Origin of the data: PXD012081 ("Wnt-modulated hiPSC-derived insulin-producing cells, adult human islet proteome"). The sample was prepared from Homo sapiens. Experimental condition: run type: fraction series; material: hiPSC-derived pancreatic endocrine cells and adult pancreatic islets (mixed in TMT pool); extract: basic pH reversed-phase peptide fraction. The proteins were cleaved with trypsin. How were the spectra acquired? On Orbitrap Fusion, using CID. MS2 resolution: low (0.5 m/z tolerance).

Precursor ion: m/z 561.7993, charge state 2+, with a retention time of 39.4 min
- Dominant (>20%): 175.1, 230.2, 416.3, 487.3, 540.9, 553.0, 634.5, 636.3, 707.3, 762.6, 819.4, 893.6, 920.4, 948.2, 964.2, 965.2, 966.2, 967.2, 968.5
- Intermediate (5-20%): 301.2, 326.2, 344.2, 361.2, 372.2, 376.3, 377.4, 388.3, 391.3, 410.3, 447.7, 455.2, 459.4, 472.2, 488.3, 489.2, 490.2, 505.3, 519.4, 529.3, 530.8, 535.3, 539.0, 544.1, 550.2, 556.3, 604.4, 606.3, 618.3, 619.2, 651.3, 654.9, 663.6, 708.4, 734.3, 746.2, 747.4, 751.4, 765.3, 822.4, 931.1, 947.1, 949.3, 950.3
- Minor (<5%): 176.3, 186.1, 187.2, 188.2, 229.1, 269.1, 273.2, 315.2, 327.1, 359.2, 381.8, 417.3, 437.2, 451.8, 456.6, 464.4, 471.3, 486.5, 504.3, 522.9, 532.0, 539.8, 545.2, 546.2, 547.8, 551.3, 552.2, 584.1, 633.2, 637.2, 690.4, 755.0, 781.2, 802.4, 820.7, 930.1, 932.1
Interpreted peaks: 175.1 -> y1 +R | 361.2 -> y3 +GE | 489.2 -> y4 +Q | 636.3 -> y5 +F | 707.3 -> y6 +A | 416.3 -> b1 +[TMT6plex]-W | 487.3 -> b2 +A | 634.5 -> b3 +F | 762.6 -> b4 +Q | 819.4 -> b5 +G | 344.2 -> y3-NH3 | 471.3 -> y4-H2O | 472.2 -> y4-NH3 | 618.3 -> y5-H2O | 802.4 -> b5-NH3 | 388.3 -> a1 | 459.4 -> a2 | 606.3 -> a3 | 553.0 -> parent-H2O++ | 417.3 -> b1 isotope | 488.3 -> b2 isotope | 637.2 -> y5 isotope | 708.4 -> y6 isotope
Suggested sequence: [TMT6plex]-WAFQGER
Confidence: almost certain, 99%
Modified residues: a TMT 6/10/11-plex tag on the N-terminus; Precursor error: +1.7 ppm; Intensity explained: 36%; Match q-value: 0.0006; Precursor neutral mass: 1121.584 Da